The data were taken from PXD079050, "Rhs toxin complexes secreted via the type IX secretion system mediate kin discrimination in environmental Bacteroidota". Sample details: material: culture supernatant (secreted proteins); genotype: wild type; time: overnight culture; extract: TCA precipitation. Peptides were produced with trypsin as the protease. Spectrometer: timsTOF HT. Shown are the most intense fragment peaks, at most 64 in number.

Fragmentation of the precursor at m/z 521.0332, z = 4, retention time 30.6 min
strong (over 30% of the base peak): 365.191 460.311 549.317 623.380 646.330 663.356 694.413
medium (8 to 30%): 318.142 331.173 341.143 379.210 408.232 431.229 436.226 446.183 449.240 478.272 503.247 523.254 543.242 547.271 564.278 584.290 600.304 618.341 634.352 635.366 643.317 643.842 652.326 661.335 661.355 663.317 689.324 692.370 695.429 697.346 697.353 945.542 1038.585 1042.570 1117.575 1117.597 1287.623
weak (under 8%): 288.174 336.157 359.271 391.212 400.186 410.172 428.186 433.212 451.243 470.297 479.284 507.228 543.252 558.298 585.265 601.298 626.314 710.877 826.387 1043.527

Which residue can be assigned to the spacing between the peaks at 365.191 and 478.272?
The interval measures 113.081 and matches leucine or isoleucine (L/I), residue mass 113.084.

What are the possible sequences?
1. VQHIANPPADGSSIAYTLVK - 99%

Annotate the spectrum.
318.14 → internal AYT-H2O
336.16 → internal AYT
341.14 → internal PADG
359.27 → y3
365.19 → b3
379.21 → internal QHI
449.24 → internal IAYT
460.31 → y4
478.27 → b4
549.32 → b5
623.38 → y5
635.37 → a6
646.33 → b6-NH3
661.36 → y13^2
663.36 → b6
694.41 → y6
1038.59 → y10
1043.53 → b10

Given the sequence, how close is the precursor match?
The calculated value is m/z 521.0311, and the resulting error is +4.0 ppm.

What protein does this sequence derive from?
DUF4377 domain-containing protein (D1631_09480, A0A3M7TF52), residues 94 to 113 (other genes whose proteins hold it: 1).

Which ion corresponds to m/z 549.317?
The ion observed at m/z 549.317 is b5. It represents the first 5 residues (VQHIA), charge 1+.

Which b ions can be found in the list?
b3, b4, b5, b6 and b10.